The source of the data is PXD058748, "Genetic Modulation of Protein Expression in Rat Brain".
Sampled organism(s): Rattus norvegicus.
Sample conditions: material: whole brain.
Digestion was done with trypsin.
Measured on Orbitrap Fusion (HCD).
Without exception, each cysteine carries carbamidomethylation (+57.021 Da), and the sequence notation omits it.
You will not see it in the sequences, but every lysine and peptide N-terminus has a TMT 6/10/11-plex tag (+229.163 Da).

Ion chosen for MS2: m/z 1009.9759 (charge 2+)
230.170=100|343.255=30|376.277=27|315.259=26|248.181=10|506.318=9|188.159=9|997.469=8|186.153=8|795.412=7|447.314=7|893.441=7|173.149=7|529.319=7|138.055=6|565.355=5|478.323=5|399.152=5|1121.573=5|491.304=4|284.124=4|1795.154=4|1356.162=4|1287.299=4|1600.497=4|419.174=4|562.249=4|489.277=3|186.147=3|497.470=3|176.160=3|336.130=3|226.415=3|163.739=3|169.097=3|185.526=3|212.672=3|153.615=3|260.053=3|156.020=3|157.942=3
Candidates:
1. IYSSDSDEGSEEDK, 99%
Elemental formula: C78[13C]8H133N17[15N]2O36; Explained intensity: 64%; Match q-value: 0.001; Species: Rattus norvegicus; Observed mass: 2017.937 Da; Stretches of unproven order: S3-D5, S6-D7, G9-E12
Labelled peaks: whole tag (230.170), a1 (315.259), b1 (343.255), y1 (376.277), a2 (478.323), y2 (491.304), b2 (506.318), a3 (565.355), b5 (795.412), y6 (893.441), b7 (997.469)